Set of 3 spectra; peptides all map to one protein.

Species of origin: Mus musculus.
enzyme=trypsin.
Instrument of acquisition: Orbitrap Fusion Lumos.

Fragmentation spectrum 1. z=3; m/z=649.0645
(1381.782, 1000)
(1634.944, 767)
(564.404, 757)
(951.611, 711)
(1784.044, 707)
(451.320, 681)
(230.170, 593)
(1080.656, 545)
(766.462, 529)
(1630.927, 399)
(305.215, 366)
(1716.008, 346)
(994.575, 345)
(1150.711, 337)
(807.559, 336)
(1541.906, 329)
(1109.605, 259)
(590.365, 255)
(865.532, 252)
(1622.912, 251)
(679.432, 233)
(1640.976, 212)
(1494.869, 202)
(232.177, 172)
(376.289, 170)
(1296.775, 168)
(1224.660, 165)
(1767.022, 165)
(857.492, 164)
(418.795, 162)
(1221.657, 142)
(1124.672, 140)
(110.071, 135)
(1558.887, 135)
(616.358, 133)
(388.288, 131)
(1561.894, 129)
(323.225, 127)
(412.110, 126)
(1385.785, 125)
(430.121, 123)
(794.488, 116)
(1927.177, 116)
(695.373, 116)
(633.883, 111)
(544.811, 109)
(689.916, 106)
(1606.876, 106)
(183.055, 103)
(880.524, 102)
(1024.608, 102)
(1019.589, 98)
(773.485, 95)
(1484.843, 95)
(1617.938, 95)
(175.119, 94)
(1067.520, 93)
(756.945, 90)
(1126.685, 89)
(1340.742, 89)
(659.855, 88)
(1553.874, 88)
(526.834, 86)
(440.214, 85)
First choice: [+304.2071]-VK[+304.2071]DEVSDLK[+304.2071]
Certainty: confident
Labelled peaks:
y1 451.320
y2 564.404
y3 679.432
y4 766.462
y5 865.532
y6 994.575
y7 1109.605
y8 1541.906
b2++ 418.795
b3 951.611
b4 1080.656
b5++ 590.365
b6++ 633.883
b7 1381.782
b8 1494.869
a1 376.289
whole tag 305.215

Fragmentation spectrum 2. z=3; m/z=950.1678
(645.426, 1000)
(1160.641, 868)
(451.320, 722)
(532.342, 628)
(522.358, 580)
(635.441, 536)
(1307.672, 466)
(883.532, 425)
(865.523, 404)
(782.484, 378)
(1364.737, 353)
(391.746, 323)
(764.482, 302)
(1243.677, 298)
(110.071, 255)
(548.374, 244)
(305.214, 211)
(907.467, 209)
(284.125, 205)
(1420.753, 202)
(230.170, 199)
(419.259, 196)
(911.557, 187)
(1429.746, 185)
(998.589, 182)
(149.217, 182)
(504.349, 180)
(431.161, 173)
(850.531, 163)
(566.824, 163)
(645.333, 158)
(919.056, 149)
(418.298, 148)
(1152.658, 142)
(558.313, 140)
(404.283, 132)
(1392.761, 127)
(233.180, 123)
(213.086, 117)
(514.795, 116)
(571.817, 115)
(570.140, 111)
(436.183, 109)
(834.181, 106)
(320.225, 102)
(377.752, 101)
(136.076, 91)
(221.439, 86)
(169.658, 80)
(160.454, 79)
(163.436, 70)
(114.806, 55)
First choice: [+304.2071]-NIIHTYNM[+15.9949]LPDAM[+15.9949]SFELAK[+304.2071]
Certainty: confident
Labelled peaks:
y1 451.320
y2 522.358
y3 635.441
y4 764.482
y5 911.557
y6 998.589
b1 419.259
b2 532.342
b3 645.426
b4 782.484
b4++ 391.746
b5 883.532
b7 1160.641
b8 1307.672
b9 1420.753
y8-CH4SO 1152.658
y10-CH4SO 1364.737
b5-H2O 865.523
b6-H2O++ 514.795
b7-H2O++ 571.817
b8-CH4SO 1243.677
b8-H2O++ 645.333
a2 504.349
a9 1392.761
int(PD) 213.086
int(PDA) 284.125
int(PDAM[+15.9949]) 431.161
immonium H 110.071
immonium Y 136.076
whole tag 305.214

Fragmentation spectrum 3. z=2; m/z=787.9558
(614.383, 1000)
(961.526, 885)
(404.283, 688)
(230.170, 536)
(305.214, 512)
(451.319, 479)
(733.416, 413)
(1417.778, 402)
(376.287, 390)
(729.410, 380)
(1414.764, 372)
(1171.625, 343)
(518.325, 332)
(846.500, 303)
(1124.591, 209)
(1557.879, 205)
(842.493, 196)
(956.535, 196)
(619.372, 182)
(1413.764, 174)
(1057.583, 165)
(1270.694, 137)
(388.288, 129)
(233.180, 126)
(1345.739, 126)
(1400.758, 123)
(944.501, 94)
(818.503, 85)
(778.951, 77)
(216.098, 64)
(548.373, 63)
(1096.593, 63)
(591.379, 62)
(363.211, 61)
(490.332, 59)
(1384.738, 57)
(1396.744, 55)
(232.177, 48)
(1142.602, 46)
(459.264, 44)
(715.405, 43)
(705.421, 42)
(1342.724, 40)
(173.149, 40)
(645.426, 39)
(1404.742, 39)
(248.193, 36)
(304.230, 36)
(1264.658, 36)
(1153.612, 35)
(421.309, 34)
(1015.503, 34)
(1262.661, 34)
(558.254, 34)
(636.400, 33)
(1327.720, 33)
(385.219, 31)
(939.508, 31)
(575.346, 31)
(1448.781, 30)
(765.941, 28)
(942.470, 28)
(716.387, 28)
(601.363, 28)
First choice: [+304.2071]-VNTNLDYK[+304.2071]
Certainty: confident
Labelled peaks:
y1 451.319
y2 614.383
y3 729.410
y4 842.493
y5 956.535
y6 1057.583
y7 1171.625
b1 404.283
b2 518.325
b3 619.372
b4 733.416
b5 846.500
b6 961.526
b7 1124.591
y5-NH3 939.508
y7-H2O 1153.612
b3-H2O 601.363
b4-H2O 715.405
b4-NH3 716.387
b6-NH3 944.501
a1 376.287
a2 490.332
a3 591.379
a4 705.421
a5 818.503
a7 1096.593
prec-H2O++ 778.951
int(NT) 216.098
whole tag 305.214

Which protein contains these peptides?
Nebulin (Neb, A0A571BF58).